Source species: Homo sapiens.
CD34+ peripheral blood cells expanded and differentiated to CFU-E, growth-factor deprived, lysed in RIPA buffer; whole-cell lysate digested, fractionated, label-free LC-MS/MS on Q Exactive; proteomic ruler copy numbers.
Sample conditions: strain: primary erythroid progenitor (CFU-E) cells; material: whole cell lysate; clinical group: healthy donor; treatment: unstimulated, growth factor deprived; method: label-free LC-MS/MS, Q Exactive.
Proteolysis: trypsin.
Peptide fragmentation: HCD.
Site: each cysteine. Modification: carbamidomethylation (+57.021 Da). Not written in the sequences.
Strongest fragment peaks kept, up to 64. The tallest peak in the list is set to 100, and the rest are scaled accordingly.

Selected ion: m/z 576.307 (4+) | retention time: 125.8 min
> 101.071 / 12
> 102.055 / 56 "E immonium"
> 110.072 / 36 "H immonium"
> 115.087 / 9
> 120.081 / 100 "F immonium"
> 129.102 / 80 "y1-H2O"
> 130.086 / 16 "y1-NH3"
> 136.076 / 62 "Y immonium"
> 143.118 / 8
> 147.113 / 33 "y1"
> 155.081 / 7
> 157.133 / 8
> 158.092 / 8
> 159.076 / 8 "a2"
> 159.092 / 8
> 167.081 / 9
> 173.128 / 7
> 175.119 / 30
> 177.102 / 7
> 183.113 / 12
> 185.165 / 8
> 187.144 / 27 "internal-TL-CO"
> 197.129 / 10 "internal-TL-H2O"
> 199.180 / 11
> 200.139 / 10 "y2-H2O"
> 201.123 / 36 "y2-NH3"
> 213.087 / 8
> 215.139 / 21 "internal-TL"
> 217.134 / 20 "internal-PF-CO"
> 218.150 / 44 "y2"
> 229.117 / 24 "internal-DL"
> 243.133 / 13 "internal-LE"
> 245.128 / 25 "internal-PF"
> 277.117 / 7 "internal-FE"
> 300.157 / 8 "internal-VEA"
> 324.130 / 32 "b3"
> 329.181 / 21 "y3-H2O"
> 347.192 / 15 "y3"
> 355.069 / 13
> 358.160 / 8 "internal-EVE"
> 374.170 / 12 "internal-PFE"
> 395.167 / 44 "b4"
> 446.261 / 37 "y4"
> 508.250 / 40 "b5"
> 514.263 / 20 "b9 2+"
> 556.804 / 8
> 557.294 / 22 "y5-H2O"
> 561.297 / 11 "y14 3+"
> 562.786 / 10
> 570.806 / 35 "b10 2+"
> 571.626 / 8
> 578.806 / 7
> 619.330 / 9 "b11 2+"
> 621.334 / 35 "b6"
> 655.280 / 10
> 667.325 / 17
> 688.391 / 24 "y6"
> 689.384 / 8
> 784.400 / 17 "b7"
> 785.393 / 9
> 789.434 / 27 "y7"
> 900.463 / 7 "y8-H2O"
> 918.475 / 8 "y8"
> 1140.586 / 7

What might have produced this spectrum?
DAHALIYKDLPFETLEVEAK
Confidence in the match: 0.99
Close rivals: none in contention

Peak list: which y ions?
y1, y2, y3, y4, y6, y7, y8 and y14.

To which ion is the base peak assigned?
The identity of the m/z 120.081 peak is F immonium: the immonium ion of phenylalanine.

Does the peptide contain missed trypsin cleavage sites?
The peptide has 1, after K8.

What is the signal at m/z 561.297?
That's y14 3+ at m/z 561.297, in other words the last 14 residues (YKDLPFETLEVEAK), charge 3+.